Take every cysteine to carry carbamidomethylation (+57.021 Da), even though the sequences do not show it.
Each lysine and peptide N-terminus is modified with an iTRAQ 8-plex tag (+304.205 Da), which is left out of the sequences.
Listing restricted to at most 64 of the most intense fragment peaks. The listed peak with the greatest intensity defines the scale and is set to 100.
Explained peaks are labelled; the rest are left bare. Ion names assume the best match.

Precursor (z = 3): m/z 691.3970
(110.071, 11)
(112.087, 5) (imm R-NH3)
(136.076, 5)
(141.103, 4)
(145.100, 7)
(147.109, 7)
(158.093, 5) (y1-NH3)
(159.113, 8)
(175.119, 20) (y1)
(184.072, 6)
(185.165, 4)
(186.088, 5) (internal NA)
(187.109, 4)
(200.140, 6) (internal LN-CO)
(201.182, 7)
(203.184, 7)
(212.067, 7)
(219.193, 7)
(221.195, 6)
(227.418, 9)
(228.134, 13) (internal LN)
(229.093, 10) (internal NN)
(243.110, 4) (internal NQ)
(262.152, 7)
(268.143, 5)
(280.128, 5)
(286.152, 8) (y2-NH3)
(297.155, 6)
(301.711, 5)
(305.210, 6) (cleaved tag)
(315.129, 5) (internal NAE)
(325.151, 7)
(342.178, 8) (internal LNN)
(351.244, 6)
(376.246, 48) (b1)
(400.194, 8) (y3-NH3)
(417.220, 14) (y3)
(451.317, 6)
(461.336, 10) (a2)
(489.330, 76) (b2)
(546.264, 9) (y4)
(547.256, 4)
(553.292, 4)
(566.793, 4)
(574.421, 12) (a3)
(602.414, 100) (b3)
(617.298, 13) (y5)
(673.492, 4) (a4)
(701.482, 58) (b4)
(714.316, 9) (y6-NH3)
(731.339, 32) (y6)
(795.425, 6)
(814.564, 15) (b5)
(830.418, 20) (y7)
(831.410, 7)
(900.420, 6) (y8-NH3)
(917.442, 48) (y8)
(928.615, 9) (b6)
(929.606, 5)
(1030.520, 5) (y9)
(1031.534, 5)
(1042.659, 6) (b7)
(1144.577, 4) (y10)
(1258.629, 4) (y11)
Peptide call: ALIVLNNLSVNAENQR, probability 99%
Modified residues: only the fixed ones
Elemental formula: C82[13C]7H154N27[15N]O28
Explained intensity: 77%
Bond coverage: 14 of 15
Measured neutral mass: 2071.169 Da
Residues whose order the peaks leave open: N14-Q15

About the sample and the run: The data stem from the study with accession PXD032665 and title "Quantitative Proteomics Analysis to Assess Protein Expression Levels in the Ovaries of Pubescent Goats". Sample from Capra hircus. The sample: strain: Anhui white goat; material: ovary; itraq mix: prepubertal and pubertal ovaries. Enzyme: trypsin. Mass spectrometer used: Q Exactive HF.